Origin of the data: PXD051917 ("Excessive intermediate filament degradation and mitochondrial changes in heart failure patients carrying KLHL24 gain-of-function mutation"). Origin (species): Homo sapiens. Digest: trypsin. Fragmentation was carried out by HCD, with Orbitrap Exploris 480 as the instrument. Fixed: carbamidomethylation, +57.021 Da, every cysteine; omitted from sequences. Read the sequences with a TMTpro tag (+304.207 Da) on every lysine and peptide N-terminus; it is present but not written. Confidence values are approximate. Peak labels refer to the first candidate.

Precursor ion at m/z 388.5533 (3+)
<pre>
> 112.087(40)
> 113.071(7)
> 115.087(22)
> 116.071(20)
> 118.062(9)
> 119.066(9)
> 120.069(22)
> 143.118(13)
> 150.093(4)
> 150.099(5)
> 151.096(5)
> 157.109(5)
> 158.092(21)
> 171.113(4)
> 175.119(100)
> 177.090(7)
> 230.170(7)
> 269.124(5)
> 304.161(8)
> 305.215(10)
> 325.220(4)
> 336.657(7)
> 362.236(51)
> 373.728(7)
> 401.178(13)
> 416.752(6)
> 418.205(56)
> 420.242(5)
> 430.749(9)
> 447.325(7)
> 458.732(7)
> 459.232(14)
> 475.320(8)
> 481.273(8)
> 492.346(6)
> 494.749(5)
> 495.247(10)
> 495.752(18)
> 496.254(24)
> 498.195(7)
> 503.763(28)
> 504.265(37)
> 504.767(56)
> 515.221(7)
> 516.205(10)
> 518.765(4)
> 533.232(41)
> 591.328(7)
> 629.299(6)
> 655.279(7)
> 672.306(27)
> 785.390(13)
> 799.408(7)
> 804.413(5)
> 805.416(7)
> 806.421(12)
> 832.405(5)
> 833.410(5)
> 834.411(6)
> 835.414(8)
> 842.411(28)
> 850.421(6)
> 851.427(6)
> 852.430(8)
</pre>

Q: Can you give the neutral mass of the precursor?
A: Take the m/z, subtract 1.00728, multiply what remains by 3, and you get 1162.638 Da.

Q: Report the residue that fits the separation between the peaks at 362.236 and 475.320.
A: Observed 113.084, residue mass 113.084, matched to leucine or isoleucine (L/I).

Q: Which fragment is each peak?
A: y1 +R = 175.119, y2 +E = 304.161, y3 +N = 418.205, y4 +D = 533.232, b1 +G = 362.236, b2 +I = 475.320, b4++ +RD = 373.728, b5++ +N = 430.749, y1-H2O = 157.109, y1-NH3 = 158.092, y3-NH3 = 401.178, y4-H2O = 515.221, y4-NH3 = 516.205, y5-NH3 = 672.306, y5-NH3++ = 336.657, y6-NH3 = 785.390, a2 = 447.325, immonium R-NH3 = 112.087, cleaved tag = 305.215

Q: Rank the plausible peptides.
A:
  GIRDNER (0.99)

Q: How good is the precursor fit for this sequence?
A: Since the calculated m/z is 388.5533, the error works out to +0.1 ppm.

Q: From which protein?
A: Gelsolin (GSN, P06396), residues 246 to 252; the same sequence is also encoded elsewhere (other genes: 1).